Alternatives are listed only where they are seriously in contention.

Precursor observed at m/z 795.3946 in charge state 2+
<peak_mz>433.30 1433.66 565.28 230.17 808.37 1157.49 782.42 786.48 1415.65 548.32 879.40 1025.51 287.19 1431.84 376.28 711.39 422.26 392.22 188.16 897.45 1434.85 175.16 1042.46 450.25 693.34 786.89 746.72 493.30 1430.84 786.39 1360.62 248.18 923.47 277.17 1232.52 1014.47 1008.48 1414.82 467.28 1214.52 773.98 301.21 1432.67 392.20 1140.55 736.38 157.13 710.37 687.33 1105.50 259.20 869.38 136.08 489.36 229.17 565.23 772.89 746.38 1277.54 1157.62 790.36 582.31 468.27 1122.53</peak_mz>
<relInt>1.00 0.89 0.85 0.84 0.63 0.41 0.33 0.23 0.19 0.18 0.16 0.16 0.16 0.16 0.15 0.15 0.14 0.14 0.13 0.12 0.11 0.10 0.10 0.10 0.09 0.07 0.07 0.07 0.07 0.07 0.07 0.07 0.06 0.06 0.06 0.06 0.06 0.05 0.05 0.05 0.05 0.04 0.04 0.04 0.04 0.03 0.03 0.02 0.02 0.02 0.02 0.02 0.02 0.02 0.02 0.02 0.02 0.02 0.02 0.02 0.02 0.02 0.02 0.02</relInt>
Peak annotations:
ion	m/z
y1+	376.28
y2+	433.30
y3+	548.32
y4+	711.39
y5+	782.42
y6+	897.45
y7+	1025.51
b1+	287.19
b2+	450.25
b3+	565.28
b4+	693.34
b5+	808.37
b6+	879.40
b7+	1042.46
b8+	1157.49
b9+	1214.52
y7-NH3+	1008.48
y8-H2O+	1122.53
b5-H2O+	790.36
a1+	259.20
a2+	422.26
a7+	1014.47
precursor-H2O++	786.39
precursor-NH3++	786.89
Imm-Y	136.08
intact tag	230.17
Shortlist: {"(+229.16)-GYDQS(+27.99)AYDGK(+229.16)": "very likely, 90%"}
Elemental formula: C64[13C]8H106N14[15N]2O24
Calculated mass: 1588.7775 Da
Error: -1.8 ppm
Matched intensity: 66%
Backbone bonds with an ion: 9 of 9
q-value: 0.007
Protein's organism: Homo sapiens
Precursor neutral mass: 1588.775 Da
Residues whose order the peaks leave open: none

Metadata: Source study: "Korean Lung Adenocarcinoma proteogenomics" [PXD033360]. Sample organism: Homo sapiens. The sample: material: lung tissue; clinical group: never-smoker lung adenocarcinoma without EGFR or ALK alteration; extract: tryptic peptides, high-pH reversed-phase fraction, global proteome; fraction: 10. Proteolytic enzyme: trypsin. Note that the data were acquired on Q Exactive with HCD fragmentation.